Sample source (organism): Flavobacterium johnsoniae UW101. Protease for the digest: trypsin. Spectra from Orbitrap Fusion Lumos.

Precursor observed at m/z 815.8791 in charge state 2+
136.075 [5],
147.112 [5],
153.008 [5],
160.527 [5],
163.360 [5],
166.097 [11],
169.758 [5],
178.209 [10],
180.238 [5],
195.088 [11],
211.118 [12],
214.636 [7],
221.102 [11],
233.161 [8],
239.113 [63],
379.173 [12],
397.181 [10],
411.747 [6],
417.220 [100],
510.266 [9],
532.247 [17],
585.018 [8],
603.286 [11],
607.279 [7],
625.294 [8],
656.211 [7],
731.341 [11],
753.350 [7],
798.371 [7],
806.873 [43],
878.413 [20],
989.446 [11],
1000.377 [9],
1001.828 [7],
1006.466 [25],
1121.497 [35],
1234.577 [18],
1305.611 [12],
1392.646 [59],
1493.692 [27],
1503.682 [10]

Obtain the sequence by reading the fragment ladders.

Precursor neutral mass is 1629.744 Da (m/z 815.8791, charge state 2+).

Here is the y series, read from the C-terminus and starting from water plus a proton (19.018):
y ion 417.220: +398.202 = an open gap
y ion 532.247: +115.027 = perhaps D
y ion 603.286: +71.039 = A
y ion 731.341: +128.055 = Q
y ion 878.413: +147.072 = F
y ion 1006.466: +128.053 = Q
y ion 1121.497: +115.031 = D
y ion 1234.577: +113.080 = L/I
y ion 1305.611: +71.034 = A
y ion 1392.646: +87.035 = S
y ion 1493.692: +101.046 = T
Last y ion to MH+: 137.06 = H

b fragments, read from the N-terminus, starting with one proton (1.007):
b2 239.113: +238.106 = a mass that would fit H + T
b4 397.181: +158.068 = a mass that would fit A + S, or G + T
b5 510.266: +113.085 = L/I
b6 625.294: +115.028 = D
b7 753.350: +128.056 = Q

So far the sequence reads HTSALDQFQA(115.027 Da)(398.202 Da), with masses in place of the unread parts. Any L could be I.

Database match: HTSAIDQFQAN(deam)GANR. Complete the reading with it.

N(deam) weighs 115.027, for the gap of 115.027.
GANR weighs 398.203, for the gap of 398.202.
The peptide's calculated mass is 1629.750 Da.

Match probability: 0.99
Marked peaks: 211.118 a2+, 221.102 b2-H2O+, 239.113 b2+, 379.173 b4-H2O+, 397.181 b4+, 417.220 y4+, 510.266 b5+, 532.247 y5+, 603.286 y6+, 607.279 b6-H2O+, 625.294 b6+, 731.341 y7+, 753.350 b7+, 806.873 precursor-H2O++, 878.413 y8+, 989.446 y9-NH3+, 1006.466 y9+, 1121.497 y10+, 1234.577 y11+, 1305.611 y12+, 1392.646 y13+, 1493.692 y14+